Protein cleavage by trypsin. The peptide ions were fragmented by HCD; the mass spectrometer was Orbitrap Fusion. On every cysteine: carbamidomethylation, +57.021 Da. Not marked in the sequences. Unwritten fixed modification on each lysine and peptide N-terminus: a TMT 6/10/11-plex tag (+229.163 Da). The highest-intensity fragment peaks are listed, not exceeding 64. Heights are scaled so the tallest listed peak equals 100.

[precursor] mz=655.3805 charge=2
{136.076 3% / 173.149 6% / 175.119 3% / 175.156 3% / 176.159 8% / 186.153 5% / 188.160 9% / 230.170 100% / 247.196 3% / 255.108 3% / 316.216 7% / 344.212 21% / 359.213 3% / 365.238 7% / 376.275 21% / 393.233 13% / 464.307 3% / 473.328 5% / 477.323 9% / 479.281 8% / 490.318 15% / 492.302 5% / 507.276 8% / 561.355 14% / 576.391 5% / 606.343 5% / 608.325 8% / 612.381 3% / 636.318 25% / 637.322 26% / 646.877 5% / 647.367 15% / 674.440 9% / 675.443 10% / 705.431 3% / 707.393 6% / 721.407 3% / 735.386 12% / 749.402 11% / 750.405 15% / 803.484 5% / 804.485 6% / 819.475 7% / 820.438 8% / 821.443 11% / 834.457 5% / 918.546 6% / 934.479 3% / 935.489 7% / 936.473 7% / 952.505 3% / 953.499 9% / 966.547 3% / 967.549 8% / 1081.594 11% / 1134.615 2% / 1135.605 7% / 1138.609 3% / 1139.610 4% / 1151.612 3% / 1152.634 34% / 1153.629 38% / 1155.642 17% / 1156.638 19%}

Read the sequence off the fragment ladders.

The neutral mass is 1308.746 Da for the 2+ precursor at m/z 655.3805.

Stepping through the y ions from the C-terminus, beginning from water plus a proton (19.018):
y1 376.275: +357.257 = K(+229.16)
y2 490.318: +114.043 = N
y3 561.355: +71.037 = A
y4 674.440: +113.085 = L/I
y5 803.484: +129.044 = E
y6 966.547: +163.063 = Y
The last y ion falls 343.21 short of MH+, which corresponds to N with the terminal +229.16

b series, N-terminal end first, starting from the mass of a proton (1.007):
b1 344.212: +343.205 = N with the terminal +229.16
b2 507.276: +163.064 = Y
b3 636.318: +129.042 = E
b4 749.402: +113.084 = L/I
b5 820.438: +71.036 = A
b6 934.479: +114.041 = N
From the final b ion to the whole peptide (MH+ minus water): 357.26 = K(+229.16)

The spectrum is assigned to NYELANK, calculated mass 1308.744 Da. The ladders do not distinguish L from I.

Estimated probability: 99%
Fragment matches: 136.076 is imm. Y; 230.170 is intact tag; 316.216 is a1; 344.212 is b1; 376.275 is y1; 479.281 is a2; 490.318 is y2; 507.276 is b2; 561.355 is y3; 608.325 is a3; 636.318 is b3; 674.440 is y4; 721.407 is a4; 749.402 is b4; 803.484 is y5; 820.438 is b5; 934.479 is b6; 966.547 is y6